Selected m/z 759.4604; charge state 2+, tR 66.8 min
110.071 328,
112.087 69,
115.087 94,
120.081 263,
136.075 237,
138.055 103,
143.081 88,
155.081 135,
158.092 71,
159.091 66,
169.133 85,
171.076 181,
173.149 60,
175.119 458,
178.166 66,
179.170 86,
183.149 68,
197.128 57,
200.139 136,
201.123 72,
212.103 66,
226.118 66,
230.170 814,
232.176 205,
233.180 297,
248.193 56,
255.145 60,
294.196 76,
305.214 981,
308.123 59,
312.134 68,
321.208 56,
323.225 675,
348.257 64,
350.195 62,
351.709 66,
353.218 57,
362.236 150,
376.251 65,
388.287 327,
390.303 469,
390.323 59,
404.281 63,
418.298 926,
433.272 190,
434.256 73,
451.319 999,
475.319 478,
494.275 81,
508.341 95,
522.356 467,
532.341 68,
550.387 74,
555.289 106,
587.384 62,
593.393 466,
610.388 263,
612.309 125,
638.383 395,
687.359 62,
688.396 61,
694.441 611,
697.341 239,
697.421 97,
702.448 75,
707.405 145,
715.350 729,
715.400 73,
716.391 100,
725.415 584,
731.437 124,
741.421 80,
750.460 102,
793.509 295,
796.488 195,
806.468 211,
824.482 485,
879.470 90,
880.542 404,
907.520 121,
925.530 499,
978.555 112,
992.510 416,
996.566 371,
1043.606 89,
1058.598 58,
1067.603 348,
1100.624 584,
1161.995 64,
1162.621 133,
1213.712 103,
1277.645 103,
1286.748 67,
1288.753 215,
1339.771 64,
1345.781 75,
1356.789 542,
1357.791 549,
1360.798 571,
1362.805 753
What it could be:
#1 (tmtpro)-LGYSVTAAK(tmtpro), probability 99%
Chemical formula: C57[13C]14H118N12[15N]4O19 | Matched intensity: 49% | Source protein: Sideroflexin-3 (SFXN3, Q9BWM7) | Organism: Homo sapiens | Neutral mass: 1516.906 Da | Order not shown by the fragments: none
What each peak is: 115.087 = int AA-CO, 136.075 = Imm-Y, 143.081 = int AA, 201.123 = int VT, 305.214 = intact tag, 308.123 = int GYS, 390.303 = a1+, 418.298 = b1+, 451.319 = y1+, 475.319 = b2+, 522.356 = y2+, 593.393 = y3+, 610.388 = a3+, 638.383 = b3+, 694.441 = y4+, 697.421 = a4+, 707.405 = b4-H2O+, 725.415 = b4+, 750.460 = parent-H2O++, 793.509 = y5+, 796.488 = a5+, 806.468 = b5-H2O+, 824.482 = b5+, 880.542 = y6+, 907.520 = b6-H2O+, 925.530 = b6+, 978.555 = b7-H2O+, 996.566 = b7+, 1043.606 = y7+, 1067.603 = b8+, 1100.624 = y8+

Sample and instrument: Organism: Homo sapiens. Protease for the digest: trypsin. These are HCD spectra acquired on Orbitrap Exploris 480.